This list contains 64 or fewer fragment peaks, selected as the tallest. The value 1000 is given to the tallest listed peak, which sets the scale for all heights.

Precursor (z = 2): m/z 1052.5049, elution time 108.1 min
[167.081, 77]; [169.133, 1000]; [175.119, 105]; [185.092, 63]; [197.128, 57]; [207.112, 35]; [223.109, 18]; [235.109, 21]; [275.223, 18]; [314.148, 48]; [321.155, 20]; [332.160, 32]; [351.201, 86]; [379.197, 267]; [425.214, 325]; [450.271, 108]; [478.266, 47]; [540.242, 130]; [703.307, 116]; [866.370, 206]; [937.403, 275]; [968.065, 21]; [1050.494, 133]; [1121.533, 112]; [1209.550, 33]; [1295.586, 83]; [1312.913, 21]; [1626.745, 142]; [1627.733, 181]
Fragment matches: y_1 (175.119), y_3 (425.214), y_4 (540.242), y_5 (703.307), y_6 (866.370), y_7 (937.403), y_8 (1050.494), y_9 (1121.533), y_11 (1295.586), y_14 (1626.745), b_4 (379.197), b_5 (478.266), y_2-NH3 (321.155), a_4 (351.201), a_5 (450.271), int(PS-H2O) (167.081), int(PV-CO) (169.133), int(PS) (185.092), int(PV) (197.128), int(SF-CO) (207.112), int(SF) (235.109), int(PSF-H2O) (314.148), int(PSF) (332.160)
Match: [Gln->pyro-Glu]-QGIPVPSFSSALAYYDSYR (prob. 99%)
Mods: cyclisation to pyroglutamate on the N-terminus
Calculated mass: 2102.9949 Da
Explained intensity: 92%
Backbone bonds with an ion: 11 of 18

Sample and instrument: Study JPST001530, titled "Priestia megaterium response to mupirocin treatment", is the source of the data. Sampled organism(s): Priestia megaterium NBRC 15308 = ATCC 14581. Sample details: strain: NBRC 15308 (ATCC 14581). Enzyme used for proteolysis: trypsin. Spectra from Q Exactive.